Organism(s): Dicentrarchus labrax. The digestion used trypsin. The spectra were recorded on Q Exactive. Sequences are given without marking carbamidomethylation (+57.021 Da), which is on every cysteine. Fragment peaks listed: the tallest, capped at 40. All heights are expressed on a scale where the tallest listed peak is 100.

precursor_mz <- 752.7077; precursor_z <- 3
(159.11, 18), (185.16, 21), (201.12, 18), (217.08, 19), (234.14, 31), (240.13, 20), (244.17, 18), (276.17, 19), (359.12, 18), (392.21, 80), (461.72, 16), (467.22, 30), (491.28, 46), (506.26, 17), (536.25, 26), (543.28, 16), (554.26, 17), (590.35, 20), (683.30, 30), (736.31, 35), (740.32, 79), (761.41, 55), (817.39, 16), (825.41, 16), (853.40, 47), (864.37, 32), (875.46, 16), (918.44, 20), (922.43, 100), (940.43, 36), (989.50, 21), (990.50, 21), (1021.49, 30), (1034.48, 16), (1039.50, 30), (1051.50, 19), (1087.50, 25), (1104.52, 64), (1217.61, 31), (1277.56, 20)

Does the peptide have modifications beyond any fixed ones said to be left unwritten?
No, none.

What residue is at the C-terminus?
Lysine, written K.

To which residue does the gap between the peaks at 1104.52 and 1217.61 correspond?
They sit 113.09 apart, and that matches leucine or isoleucine (L/I) (residue mass 113.08).

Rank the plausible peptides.
HSELSEGISVLDNNGNVVGTSK - near certain, 99%

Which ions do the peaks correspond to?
{"y2": 234.14, "y4": 392.21, "y5": 491.28, "y6": 590.35, "y8": 761.41, "y9": 875.46, "y10": 989.50, "y11": 1104.52, "y12": 1217.61, "b4": 467.22, "b5": 554.26, "b6": 683.30, "b7": 740.32, "b8": 853.40, "b9": 940.43, "b10": 1039.50, "y11-NH3": 1087.50, "b5-H2O": 536.25, "b9-H2O": 922.43, "b9-H2O++": 461.72, "b10-H2O": 1021.49, "a8": 825.41, "internal LS": 201.12, "internal SE": 217.08, "y10 M+1": 990.50}

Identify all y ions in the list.
y2, y4, y5, y6, y8, y9, y10, y11 and y12.

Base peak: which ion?
You are looking at b9-H2O at m/z 922.43, which corresponds to the first 9 residues (HSELSEGIS), charge 1+ after loss of water.

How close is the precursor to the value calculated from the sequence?
-0.8 ppm, based on a calculated m/z of 752.7083.